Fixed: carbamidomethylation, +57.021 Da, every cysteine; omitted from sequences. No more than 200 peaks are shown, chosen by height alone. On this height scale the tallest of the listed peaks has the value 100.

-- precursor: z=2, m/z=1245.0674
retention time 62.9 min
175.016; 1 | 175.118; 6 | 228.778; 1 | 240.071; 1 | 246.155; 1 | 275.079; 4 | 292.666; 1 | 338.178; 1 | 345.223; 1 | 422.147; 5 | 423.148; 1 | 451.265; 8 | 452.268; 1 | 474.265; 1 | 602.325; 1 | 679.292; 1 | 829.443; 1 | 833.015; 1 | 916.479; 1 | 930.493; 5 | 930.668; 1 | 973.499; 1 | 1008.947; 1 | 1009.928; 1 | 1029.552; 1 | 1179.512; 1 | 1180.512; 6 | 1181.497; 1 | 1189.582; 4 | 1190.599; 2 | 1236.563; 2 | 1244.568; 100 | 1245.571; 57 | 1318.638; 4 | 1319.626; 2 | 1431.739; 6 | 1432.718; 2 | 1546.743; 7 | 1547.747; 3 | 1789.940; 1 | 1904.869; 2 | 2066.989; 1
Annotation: 175.12 [y1] | 246.16 [y2] | 345.22 [y3] | 474.27 [y4] | 602.33 [y5] | 829.44 [y7] | 930.49 [y8] | 1029.55 [y9] | 1189.58 [y10] | 1318.64 [y11] | 1431.74 [y12] | 1546.74 [y13] | 2066.99 [y17] | 275.08 [b2] | 422.15 [b3] | 1244.57 [precursor 2+] | 423.15 [b3 iso1] | 1547.75 [y13 iso1]
Interpretation: CNFYDNKDLECVTNLQEVAR with an M+1 precursor (confidence 0.90)
Modified residues: only the fixed ones
Elemental formula: C104H162N30O37S2
Calculated monoisotopic mass: 2487.1159 Da
Intensity explained: 62%
Bonds covered: 14 of 19
Protein: Lysosomal protective protein (CTSA, P10619)
Observed mass: 2488.120 Da (M+1 peak)
Stretches of unproven order: C1-N2, Y4-K7, N14-L15

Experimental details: The sample was prepared from Homo sapiens. Recorded for this sample: clinical group: rheumatoid arthritis; material: CD19+ B cells; treatment: tocilizumab; time: 4 months; method: LC-MS/MS Q Exactive. The sample was digested using trypsin. Spectra were acquired by HCD fragmentation.